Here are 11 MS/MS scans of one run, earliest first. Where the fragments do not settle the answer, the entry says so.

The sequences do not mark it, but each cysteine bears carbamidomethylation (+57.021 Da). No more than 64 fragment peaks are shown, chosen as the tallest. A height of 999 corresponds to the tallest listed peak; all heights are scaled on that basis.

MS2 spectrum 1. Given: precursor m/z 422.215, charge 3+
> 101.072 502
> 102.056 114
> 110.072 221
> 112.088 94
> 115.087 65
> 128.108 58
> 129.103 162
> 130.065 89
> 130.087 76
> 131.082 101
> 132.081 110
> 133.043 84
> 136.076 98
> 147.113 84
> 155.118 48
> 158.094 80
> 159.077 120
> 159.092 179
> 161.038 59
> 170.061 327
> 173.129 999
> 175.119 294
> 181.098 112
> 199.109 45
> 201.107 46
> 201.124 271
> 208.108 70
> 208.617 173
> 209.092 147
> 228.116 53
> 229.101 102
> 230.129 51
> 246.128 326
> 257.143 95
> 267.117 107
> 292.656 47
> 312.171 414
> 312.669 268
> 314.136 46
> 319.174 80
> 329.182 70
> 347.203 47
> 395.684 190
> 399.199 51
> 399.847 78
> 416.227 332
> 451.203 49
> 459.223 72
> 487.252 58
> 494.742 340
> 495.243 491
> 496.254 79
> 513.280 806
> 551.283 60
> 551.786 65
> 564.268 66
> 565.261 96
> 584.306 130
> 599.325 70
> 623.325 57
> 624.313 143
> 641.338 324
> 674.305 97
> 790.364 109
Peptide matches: no reliable match
Part of the spectrum fits: TVQPPGSR [z=2] - y1 175.119, b2 201.124, y3 319.174, b3 329.182, y4 416.227, y5 513.280, y6 641.338

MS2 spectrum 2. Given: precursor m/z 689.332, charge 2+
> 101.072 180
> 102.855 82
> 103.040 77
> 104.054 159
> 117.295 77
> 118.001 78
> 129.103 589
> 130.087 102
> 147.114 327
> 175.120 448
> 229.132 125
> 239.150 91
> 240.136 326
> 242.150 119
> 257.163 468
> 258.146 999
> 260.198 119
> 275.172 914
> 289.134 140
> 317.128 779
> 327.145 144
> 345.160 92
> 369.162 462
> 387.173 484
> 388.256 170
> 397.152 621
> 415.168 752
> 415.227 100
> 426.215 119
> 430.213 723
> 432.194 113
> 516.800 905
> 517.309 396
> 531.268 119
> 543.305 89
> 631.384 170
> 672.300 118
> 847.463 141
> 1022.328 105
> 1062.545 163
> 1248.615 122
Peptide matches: unknown

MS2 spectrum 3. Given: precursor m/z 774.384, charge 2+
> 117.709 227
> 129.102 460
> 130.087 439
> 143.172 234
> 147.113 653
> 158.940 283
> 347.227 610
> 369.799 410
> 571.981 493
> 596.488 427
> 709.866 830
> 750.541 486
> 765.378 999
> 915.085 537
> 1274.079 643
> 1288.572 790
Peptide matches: no confident match

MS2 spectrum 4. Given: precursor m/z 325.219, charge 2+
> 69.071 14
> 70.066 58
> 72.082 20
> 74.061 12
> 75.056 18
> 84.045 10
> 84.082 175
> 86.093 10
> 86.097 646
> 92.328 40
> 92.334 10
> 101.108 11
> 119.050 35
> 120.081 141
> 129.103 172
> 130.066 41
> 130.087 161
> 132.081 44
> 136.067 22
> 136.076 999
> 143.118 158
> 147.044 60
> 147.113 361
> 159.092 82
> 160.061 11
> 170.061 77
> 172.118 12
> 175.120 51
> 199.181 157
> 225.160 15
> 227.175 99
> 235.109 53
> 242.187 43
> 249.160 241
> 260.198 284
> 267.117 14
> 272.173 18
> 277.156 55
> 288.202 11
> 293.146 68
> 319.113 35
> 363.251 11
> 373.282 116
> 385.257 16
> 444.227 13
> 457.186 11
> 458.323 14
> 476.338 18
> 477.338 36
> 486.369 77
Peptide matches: unknown

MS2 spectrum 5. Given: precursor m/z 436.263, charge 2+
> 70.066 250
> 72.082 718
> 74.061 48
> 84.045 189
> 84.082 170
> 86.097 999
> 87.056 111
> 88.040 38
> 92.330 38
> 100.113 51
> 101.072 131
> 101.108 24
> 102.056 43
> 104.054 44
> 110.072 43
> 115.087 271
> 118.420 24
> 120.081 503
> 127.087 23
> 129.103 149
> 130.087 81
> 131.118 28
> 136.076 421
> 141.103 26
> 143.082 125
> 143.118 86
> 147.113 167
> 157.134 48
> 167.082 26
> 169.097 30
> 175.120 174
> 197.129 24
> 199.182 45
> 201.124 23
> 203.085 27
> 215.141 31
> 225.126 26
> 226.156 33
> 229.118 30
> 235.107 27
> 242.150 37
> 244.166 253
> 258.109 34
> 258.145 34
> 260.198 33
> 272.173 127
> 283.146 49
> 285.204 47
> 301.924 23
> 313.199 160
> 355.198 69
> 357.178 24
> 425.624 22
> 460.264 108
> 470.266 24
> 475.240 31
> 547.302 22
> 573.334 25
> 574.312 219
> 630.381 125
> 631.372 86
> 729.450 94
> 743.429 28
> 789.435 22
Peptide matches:
- KPPHPAPK (tentative, 50%)
- other (tentative, 50%)
Marked peaks:
70.066,imm. P
84.082,imm. K-NH3
101.108,a1
110.072,imm. H
129.103,y1-H2O
130.087,y1-NH3
147.113,y1
226.156,b2
244.166,y2
460.264,b4
743.429,y7

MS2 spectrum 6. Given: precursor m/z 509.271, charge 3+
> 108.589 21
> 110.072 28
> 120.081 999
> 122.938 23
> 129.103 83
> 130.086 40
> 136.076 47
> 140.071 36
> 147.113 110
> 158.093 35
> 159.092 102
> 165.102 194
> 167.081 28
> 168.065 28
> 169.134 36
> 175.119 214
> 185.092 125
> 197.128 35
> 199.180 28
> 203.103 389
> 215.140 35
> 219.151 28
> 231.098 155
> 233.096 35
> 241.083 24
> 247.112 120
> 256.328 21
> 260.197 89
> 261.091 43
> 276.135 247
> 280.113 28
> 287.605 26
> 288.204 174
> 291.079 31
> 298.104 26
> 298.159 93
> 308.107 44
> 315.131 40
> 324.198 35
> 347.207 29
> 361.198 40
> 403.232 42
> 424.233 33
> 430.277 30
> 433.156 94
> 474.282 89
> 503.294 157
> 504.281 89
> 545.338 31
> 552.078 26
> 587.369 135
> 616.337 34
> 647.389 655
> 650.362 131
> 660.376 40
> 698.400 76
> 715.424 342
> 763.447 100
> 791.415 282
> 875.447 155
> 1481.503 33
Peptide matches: no confident match

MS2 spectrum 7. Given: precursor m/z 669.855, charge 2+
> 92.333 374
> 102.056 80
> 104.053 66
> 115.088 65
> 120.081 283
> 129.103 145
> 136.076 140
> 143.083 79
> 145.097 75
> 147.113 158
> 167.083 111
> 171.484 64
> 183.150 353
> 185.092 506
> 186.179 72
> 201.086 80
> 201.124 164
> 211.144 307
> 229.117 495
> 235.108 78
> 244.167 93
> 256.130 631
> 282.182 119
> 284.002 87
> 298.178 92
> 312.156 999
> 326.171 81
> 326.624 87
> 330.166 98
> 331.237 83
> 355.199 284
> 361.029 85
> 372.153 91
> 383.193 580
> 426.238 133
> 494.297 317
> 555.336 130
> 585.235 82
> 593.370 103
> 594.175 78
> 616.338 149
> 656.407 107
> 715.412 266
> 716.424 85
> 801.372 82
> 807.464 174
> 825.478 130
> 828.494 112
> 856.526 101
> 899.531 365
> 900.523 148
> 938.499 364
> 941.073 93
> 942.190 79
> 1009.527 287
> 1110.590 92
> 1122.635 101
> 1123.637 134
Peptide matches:
- VETAHVQVDVNK (speculative, 35%)
- other (fair, 65%)
Marked peaks:
102.056,imm. E
129.103,y1-H2O
147.113,y1
201.124,a2
229.117,b2
312.156,b3-H2O
330.166,b3
383.193,b7²⁺
938.499,y8
1009.527,y9
1110.590,y10

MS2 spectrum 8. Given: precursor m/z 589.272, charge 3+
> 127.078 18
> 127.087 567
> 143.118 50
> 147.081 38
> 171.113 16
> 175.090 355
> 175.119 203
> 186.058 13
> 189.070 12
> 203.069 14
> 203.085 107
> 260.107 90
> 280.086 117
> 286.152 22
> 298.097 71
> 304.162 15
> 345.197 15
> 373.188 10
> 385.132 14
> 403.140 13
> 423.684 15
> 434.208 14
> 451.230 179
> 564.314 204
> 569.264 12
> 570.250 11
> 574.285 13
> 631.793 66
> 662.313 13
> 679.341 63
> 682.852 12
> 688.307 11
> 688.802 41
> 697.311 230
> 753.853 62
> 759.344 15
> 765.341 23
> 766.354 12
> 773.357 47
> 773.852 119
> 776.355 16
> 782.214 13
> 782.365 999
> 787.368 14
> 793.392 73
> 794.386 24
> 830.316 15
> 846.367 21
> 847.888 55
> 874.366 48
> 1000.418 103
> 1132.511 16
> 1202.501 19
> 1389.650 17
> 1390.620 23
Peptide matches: none found

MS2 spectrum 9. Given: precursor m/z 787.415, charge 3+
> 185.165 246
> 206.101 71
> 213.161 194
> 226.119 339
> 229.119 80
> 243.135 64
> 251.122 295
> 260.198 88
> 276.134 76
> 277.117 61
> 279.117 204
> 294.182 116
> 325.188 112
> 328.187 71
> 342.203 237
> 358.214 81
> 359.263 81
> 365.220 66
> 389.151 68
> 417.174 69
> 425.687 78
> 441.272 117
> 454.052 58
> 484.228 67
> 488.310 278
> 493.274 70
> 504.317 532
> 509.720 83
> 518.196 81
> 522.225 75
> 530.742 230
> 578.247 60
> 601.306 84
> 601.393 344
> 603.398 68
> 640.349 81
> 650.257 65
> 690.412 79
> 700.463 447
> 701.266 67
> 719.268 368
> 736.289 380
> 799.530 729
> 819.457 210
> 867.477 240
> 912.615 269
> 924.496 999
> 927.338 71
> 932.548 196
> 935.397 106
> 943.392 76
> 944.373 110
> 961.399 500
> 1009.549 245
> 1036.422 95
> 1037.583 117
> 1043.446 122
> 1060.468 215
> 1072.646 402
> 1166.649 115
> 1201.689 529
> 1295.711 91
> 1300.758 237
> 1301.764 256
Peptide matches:
- QYNENSPQVVECLVVLEVLK (firm, 99%)
PTMs: only the fixed ones | Monoisotopic mass: 2359.2093 Da | Bond coverage: 12 of 19
Marked peaks:
226.119,int(PQ)
229.119,int(VE)
243.135,int(LE)
260.198,y2
325.188,int(PQV)
342.203,int(VLE)
359.263,y3
389.151,b3-NH3
441.272,int(VVLE)
488.310,y4
601.393,y5
700.463,y6
719.268,b6-NH3
736.289,b6
799.530,y7
912.615,y8
943.392,b8-H2O
944.373,b8-NH3
961.399,b8
1043.446,b9-NH3
1060.468,b9
1072.646,y9
1201.689,y10
1300.758,y11
1301.764,y11 isotope
Likely interfering peptide: IVDDCGGAFTMGTIGGGIFQAFK [z=3] - b2 213.161, y2 294.182, b3 328.187, y3 365.220, y5 640.349, y8 867.477, y9 924.496, b9 935.397, y10 1037.583

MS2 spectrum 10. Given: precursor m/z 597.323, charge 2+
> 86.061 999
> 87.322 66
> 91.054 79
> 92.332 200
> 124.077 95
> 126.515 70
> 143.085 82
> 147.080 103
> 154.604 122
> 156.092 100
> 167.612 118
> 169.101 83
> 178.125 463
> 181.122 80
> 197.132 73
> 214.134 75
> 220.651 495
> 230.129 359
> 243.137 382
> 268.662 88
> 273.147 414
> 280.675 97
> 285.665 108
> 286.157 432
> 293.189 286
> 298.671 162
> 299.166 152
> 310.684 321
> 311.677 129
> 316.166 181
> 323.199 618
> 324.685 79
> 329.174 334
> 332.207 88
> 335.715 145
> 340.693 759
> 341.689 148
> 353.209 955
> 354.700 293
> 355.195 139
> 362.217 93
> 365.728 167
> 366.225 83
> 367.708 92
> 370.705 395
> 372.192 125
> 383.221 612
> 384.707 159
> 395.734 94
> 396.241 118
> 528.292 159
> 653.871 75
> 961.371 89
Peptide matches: unidentified

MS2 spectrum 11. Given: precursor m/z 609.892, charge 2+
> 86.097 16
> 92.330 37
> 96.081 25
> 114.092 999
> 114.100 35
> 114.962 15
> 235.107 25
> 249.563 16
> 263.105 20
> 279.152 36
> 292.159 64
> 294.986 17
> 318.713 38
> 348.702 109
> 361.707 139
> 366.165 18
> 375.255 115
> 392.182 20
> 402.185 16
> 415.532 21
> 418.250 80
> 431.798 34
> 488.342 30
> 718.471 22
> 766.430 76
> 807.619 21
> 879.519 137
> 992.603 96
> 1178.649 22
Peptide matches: unknown

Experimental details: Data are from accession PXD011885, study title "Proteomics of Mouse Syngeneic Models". The sample was obtained from Mus musculus. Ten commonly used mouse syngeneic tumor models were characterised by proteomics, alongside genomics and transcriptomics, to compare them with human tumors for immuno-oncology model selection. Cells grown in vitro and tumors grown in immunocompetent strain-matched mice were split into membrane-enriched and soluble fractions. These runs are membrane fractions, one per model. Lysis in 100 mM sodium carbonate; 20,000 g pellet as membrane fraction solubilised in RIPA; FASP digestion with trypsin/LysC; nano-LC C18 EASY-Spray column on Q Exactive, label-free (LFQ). Experimental condition: strain: A20; tumor type: B cell lymphoma; extract: membrane-enriched fraction. Proteins were cut into peptides with trypsin. Spectra were acquired by HCD fragmentation; the instrument was Q Exactive.